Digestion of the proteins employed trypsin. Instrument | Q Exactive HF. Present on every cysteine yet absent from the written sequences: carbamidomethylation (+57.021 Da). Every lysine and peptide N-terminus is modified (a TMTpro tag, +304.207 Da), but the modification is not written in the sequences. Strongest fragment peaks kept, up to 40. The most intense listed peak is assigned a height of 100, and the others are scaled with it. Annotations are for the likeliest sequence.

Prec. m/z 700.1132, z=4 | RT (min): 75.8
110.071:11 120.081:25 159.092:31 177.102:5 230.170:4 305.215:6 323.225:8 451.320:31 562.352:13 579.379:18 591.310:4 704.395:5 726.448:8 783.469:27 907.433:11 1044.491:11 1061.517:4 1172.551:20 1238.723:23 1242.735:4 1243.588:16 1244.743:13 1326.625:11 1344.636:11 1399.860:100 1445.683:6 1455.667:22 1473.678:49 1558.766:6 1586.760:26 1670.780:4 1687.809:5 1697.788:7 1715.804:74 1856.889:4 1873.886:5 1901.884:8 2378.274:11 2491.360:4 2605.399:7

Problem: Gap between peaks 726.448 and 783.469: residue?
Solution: The gap comes to 57.021. The residue that fits is glycine (G), residue mass 57.021.

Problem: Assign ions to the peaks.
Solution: 110.071 = imm(H), 120.081 = imm(F), 159.092 = imm(W), 305.215 = tag ion, 451.320 = y1, 562.352 = y2-NH3, 579.379 = y2, 726.448 = y3, 783.469 = y4, 907.433 = b6, 1044.491 = b7, 1172.551 = b8, 1243.588 = b9, 1326.625 = b10-H2O, 1344.636 = b10, 1445.683 = a11, 1455.667 = b11-H2O, 1473.678 = b11, 1558.766 = a12, 1586.760 = b12, 1687.809 = a13, 1697.788 = b13-H2O, 1715.804 = b13, 1873.886 = a14, 1901.884 = b14

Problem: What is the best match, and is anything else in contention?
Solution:
1) EDESAAHQATEIEWLGFQK | 0.99

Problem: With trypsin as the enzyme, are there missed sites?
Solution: None present.

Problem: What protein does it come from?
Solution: Ermin (Ermn, Q5RJL0), residues 142 to 160.